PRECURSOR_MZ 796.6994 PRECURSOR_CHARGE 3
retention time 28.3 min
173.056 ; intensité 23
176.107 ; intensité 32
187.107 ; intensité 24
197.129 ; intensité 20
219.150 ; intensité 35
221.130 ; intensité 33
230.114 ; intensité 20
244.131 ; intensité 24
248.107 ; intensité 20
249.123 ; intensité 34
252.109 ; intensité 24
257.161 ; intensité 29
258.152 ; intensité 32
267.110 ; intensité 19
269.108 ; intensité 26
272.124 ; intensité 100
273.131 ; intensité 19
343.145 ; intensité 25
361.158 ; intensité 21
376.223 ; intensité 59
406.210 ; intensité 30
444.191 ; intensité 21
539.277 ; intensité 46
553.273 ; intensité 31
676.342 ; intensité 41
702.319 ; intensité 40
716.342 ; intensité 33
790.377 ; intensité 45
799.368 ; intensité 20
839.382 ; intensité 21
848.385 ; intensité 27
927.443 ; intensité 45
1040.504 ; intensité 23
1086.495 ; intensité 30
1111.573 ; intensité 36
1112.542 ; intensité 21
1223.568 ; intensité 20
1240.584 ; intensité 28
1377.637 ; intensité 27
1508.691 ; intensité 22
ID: no reliable match
Precursor neutral mass: 2387.076 Da

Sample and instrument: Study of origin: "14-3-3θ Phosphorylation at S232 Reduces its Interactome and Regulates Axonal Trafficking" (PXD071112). Source organism: Mus musculus. Experimental condition: material: cerebral cortex; genotype: 14-3-3θ S232D knock-in; sex: male; time: 3 months of age; extract: anti-14-3-3θ immunoprecipitation. Protease: trypsin. Recorded with HCD fragmentation (instrument: LTQ Orbitrap Velos).